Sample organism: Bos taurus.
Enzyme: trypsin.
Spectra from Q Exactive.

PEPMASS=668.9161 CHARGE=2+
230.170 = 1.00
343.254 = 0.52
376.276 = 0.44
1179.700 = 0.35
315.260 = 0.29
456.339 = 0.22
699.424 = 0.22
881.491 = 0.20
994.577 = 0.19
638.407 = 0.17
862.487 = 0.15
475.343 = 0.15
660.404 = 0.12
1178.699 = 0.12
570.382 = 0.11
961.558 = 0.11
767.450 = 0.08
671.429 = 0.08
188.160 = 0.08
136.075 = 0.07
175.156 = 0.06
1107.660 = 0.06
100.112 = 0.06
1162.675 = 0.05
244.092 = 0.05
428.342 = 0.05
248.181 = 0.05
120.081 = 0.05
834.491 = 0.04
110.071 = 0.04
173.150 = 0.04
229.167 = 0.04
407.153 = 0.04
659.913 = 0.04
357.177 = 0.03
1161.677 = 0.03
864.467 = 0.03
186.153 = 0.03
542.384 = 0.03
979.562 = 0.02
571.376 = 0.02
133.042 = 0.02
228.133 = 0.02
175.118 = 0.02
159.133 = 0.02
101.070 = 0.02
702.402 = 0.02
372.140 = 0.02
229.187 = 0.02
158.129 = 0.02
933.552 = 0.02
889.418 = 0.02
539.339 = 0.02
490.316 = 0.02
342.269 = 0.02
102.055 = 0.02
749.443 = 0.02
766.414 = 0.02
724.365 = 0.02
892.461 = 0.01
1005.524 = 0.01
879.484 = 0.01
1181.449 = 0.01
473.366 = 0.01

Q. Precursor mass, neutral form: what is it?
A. Evaluating 2 × (m/z − 1.00728) gives 1335.818 Da.

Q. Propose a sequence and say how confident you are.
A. [+229.1629]-LINEYVK[+229.1629] [0.99]

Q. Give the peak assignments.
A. 102.055: imm(E), 136.075: imm(Y), 228.133: internal-IN, 230.170: whole tag, 244.092: internal-NE, 315.260: a1, 343.254: b1, 357.177: internal-INE, 376.276: y1, 407.153: internal-NEY, 428.342: a2, 456.339: b2, 475.343: y2, 542.384: a3, 570.382: b3, 638.407: y3, 659.913: parent-H2O++, 660.404: parent-NH3++, 671.429: a4, 699.424: b4, 749.443: y4-H2O, 767.450: y4, 834.491: a5, 862.487: b5, 864.467: y5-NH3, 881.491: y5, 961.558: b6, 994.577: y6